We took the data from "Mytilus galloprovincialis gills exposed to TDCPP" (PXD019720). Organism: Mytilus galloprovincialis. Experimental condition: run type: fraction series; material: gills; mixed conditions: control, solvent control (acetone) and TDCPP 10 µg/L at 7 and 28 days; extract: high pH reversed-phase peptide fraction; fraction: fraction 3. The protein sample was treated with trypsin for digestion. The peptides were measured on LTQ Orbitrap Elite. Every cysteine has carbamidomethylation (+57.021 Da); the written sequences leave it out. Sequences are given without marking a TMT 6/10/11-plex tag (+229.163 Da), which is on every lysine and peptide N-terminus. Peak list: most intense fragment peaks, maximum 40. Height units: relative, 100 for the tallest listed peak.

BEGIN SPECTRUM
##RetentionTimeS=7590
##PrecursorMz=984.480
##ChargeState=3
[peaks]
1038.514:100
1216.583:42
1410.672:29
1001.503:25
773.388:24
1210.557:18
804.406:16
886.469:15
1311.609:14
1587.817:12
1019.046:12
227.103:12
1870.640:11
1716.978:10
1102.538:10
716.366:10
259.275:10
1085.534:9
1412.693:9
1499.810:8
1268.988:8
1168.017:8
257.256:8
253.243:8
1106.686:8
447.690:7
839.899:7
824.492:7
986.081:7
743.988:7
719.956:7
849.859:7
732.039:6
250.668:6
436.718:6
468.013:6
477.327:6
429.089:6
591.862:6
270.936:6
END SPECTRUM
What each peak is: 804.406 [y7], 1038.514 [y9 +PH], 1210.557 [y11 +GD], 1311.609 [y12 +T], 1410.672 [y13 +V], 716.366 [b4], 773.388 [b5 +G], 886.469 [b6 +I], 1001.503 [b7 +D], 1102.538 [b8 +T], 1216.583 [b9 +N], 227.103 [internal PE]
Peptide call: IDEEGIDTNPEVVTGDPHTLSCPAR (90%)
Cleavages seen: 11 of 24
Protein: Hemicentin (MGAL_10B080493, A0A8B6D6P0)
Residues: 832-856